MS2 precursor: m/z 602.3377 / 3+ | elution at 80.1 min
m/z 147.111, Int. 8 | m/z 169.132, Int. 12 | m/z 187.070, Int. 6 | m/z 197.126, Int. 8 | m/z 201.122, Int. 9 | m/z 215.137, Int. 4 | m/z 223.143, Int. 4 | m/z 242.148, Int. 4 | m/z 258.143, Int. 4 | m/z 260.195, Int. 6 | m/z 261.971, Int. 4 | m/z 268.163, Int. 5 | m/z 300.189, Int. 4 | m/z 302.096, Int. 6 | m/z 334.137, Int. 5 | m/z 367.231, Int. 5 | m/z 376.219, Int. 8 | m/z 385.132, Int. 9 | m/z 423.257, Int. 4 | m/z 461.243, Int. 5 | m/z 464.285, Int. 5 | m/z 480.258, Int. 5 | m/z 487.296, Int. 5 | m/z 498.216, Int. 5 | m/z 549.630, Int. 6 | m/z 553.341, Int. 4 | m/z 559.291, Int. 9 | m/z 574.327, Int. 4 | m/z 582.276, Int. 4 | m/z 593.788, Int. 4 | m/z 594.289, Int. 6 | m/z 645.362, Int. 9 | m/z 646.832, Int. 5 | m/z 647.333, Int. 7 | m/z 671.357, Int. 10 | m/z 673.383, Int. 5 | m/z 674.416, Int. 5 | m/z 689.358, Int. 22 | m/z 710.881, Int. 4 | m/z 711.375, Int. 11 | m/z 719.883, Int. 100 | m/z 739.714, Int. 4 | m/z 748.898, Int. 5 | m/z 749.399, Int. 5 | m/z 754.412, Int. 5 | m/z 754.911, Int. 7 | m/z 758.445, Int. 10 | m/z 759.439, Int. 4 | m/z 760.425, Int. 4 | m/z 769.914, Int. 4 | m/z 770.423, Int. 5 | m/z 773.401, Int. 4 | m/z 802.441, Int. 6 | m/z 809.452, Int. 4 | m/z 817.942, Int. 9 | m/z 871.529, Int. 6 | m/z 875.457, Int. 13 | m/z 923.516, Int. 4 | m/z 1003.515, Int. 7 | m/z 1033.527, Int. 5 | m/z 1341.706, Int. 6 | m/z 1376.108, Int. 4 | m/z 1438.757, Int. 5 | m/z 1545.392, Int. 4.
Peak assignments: y1 = 147.11, y2 = 260.20, y3 = 423.26, y7 = 875.46, y8 = 1003.52, y11 = 1341.71, y11²⁺ = 671.36, y12 = 1438.76, y12²⁺ = 719.88, y12³⁺ = 480.26, y14²⁺ = 817.94, b2 = 268.16, b3 = 367.23, b4 = 464.29, b6 = 674.42, b13²⁺ = 773.40, y12-H2O²⁺ = 710.88, y12-NH3²⁺ = 711.38, internal PV-CO = 169.13, internal PV = 197.13, internal SL = 201.12, internal LQ = 242.15
Sequence: (cam)-LPVPPLQQSLDHYLK
ID confidence: good, 85%
Elemental formula: C84H133N21O23
Explained intensity: 51%
Bond coverage: 10 of 14
Protein match: Carnitine O-acetyltransferase (CRAT, P43155)
Protein positions: 38-52
Organism: Homo sapiens
Observed mass: 1803.991 Da

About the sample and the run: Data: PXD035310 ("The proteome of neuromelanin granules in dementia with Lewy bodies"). Origin (species): Homo sapiens. Protease: trypsin. Run on Orbitrap Fusion Lumos, fragmented with HCD.